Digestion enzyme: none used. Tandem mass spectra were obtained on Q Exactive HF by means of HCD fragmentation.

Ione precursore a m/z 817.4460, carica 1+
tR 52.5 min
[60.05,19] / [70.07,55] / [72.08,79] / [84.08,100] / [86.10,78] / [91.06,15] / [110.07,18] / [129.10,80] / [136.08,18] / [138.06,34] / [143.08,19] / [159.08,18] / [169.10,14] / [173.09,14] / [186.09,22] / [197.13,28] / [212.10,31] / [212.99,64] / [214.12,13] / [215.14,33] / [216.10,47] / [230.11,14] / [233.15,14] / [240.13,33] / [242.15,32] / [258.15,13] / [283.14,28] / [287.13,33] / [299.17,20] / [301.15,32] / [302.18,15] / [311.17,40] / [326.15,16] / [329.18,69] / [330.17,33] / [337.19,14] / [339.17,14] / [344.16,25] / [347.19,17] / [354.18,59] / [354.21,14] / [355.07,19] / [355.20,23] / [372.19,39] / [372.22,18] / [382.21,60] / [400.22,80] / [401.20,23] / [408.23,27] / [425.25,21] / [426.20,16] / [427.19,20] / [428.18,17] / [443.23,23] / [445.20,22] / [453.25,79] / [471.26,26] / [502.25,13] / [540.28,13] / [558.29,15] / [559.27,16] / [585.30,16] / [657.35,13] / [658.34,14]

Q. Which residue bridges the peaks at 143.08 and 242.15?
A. gap=99.07; residue=valine (V); residue mass=99.07

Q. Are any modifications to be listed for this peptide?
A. No, nothing to report.

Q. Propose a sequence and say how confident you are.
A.
1) AAVGTANTL (0.99)

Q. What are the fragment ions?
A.
- 72.08: imm V
- 86.10: imm L/I
- 143.08: b2
- 212.10: int GTA-H2O
- 215.14: y2-H2O
- 230.11: int GTA
- 233.15: y2
- 240.13: int VGT-H2O
- 242.15: b3
- 258.15: int VGT
- 287.13: int TAN
- 299.17: b4
- 329.18: y3-H2O
- 344.16: int GTAN
- 347.19: y3
- 372.22: a5
- 382.21: b5-H2O
- 400.22: b5
- 401.20: y4-NH3
- 453.25: b6-H2O
- 471.26: b6
- 502.25: y5-NH3
- 558.29: y6-H2O
- 559.27: y6-NH3
- 585.30: b7
- 657.35: y7-H2O
- 658.34: y7-NH3